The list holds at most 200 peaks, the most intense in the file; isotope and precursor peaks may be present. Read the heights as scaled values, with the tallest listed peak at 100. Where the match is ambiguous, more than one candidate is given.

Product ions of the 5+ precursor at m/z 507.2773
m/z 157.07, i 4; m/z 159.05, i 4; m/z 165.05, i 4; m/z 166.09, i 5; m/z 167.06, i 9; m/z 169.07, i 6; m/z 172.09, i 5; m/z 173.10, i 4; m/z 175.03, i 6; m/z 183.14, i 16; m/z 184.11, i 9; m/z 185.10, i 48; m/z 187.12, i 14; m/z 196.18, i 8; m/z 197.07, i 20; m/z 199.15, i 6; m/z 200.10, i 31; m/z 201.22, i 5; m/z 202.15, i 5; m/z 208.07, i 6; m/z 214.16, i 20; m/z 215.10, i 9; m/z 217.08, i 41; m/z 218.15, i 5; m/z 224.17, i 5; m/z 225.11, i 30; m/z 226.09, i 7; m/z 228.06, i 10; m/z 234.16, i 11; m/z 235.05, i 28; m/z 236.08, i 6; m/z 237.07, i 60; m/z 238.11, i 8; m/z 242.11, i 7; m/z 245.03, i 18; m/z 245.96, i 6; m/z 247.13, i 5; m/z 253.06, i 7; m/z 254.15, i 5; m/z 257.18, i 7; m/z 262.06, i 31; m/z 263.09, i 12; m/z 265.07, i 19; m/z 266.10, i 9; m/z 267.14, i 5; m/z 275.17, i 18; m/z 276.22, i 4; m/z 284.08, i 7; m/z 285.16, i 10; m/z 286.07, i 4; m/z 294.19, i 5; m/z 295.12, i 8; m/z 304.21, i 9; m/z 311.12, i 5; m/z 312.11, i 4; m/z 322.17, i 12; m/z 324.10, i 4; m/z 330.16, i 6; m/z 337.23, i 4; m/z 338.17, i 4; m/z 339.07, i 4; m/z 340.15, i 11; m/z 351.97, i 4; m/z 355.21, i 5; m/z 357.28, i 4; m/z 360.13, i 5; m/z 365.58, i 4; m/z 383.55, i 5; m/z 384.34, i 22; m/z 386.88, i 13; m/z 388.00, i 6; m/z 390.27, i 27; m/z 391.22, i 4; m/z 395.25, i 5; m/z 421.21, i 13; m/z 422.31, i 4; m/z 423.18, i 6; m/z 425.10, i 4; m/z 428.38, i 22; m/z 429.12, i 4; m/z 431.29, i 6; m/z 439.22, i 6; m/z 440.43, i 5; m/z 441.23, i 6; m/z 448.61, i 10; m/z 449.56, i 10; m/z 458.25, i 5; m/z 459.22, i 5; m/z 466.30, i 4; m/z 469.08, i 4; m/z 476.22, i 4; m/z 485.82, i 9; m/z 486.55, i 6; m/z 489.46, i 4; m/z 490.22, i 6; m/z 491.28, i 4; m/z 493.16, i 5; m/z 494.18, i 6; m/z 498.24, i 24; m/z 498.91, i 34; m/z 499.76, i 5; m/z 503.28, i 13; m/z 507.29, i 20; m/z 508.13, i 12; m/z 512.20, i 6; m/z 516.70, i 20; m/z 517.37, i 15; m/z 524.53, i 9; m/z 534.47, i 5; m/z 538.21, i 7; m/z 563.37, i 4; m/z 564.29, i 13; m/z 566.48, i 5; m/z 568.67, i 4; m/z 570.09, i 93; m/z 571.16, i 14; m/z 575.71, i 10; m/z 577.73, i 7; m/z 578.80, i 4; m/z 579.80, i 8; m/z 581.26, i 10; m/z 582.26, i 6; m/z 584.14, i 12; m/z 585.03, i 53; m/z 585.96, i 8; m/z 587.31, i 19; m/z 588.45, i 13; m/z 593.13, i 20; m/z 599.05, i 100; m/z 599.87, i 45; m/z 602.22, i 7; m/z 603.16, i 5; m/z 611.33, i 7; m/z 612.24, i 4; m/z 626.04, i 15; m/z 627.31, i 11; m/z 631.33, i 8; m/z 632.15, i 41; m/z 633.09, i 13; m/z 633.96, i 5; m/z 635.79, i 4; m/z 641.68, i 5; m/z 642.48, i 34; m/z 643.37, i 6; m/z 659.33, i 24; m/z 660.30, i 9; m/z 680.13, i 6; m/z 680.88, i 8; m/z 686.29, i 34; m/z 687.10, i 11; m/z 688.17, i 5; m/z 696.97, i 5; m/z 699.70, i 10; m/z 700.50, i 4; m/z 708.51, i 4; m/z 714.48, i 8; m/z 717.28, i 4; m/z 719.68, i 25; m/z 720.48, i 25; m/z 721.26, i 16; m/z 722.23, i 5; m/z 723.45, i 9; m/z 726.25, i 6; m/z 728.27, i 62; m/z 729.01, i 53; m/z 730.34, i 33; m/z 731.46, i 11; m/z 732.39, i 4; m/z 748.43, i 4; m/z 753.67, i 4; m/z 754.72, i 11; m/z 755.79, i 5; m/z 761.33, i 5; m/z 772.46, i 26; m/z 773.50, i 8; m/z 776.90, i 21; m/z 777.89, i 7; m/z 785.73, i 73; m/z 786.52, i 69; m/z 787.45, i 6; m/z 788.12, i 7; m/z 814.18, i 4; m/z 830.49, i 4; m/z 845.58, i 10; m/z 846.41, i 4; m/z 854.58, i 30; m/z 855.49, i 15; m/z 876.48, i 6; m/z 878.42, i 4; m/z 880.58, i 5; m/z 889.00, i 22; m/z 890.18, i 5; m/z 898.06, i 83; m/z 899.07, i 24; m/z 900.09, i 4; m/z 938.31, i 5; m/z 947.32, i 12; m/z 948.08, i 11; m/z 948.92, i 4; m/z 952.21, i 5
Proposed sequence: FNLTYVSHDGDDK[+8.0142]K[+8.0142]R[+10.0083]PVIVHR[+10.0083] [99%]
PTMs: a heavy SILAC label on K13, a heavy SILAC label on K14, a heavy SILAC label on R15 and a heavy SILAC label on R21; Molecular formula: C87[13C]24H174N22[15N]12O32; Monoisotopic mass: 2531.3483 Da; Intensity explained: 28%; Cleavages seen: 13 of 20; Protein's organism: Homo sapiens; Measured neutral mass: 2531.350 Da
Annotation: 599.05 (y15+++), 570.09 (y14+++), 898.06 (y15++), 785.73 (y13++), 728.27 (y12++), 585.03 (y9++), 185.10 (y1+), 632.15 (y16+++), 642.48 (y10++), 730.34 (y6+), 262.06 (b2+), 854.58 (y14++), 421.21 (y3+), 322.17 (y2+), 234.16 (a2+), 731.46 (y6+ M+1), 476.22 (b4+), 422.31 (y3+ M+1)

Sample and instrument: organism=Homo sapiens. Measurements were performed with Orbitrap Fusion as the instrument. Fragments were measured at unit resolution, so match them within 0.5 m/z.